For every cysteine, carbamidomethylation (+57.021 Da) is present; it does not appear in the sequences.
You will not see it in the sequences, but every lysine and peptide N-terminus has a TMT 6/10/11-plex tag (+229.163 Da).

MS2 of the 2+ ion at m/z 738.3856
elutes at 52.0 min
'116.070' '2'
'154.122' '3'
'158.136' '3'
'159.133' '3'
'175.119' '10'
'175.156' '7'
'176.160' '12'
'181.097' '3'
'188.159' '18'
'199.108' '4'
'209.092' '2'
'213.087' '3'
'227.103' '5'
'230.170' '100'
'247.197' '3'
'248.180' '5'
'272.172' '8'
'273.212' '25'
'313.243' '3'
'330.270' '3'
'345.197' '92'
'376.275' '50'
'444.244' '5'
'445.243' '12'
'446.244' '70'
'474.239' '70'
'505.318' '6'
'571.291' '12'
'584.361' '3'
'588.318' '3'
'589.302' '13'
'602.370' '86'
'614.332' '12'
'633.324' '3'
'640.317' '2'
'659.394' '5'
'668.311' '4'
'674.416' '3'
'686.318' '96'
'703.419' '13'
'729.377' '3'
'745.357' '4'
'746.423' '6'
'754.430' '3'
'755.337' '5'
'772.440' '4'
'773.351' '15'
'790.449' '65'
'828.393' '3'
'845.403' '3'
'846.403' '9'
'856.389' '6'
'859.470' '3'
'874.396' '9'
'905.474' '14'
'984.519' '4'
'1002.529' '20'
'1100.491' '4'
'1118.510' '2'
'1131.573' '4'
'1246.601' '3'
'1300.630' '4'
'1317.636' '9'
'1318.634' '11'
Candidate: DEPN[Deamidated]STPEK
Confidence in the match: very strong, 99%
Error: +0.6 ppm
Protein's organism: Homo sapiens
Observed mass: 1474.757 Da
Stretches of unproven order: none
Ion assignments:
internal TP-H2O: 181.097
internal TP: 199.108
internal EP-H2O: 209.092
internal PN[Deamidated]: 213.087
internal EP: 227.103
cleaved tag: 230.170
b1: 345.197
y1: 376.275
a2: 446.244
b2: 474.239
y2: 505.318
b3: 571.291
y3-H2O: 584.361
y3: 602.370
b4-H2O: 668.311
b4: 686.318
y4: 703.419
p-H2O++: 729.377
a5: 745.357
b5-H2O: 755.337
y5-H2O: 772.440
b5: 773.351
y5: 790.449
a6: 846.403
b6-H2O: 856.389
b6: 874.396
y6: 905.474
y7-H2O: 984.519
y7: 1002.529
b8: 1100.491
y8: 1131.573

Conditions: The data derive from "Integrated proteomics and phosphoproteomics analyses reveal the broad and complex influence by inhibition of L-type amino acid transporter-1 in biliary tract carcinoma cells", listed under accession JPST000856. The sample was obtained from Homo sapiens. Conditions of this sample: strain: KKU-213; material: biliary tract cancer cells; extract: whole proteome. Digestion of the proteins employed trypsin. Which instrument? Q Exactive.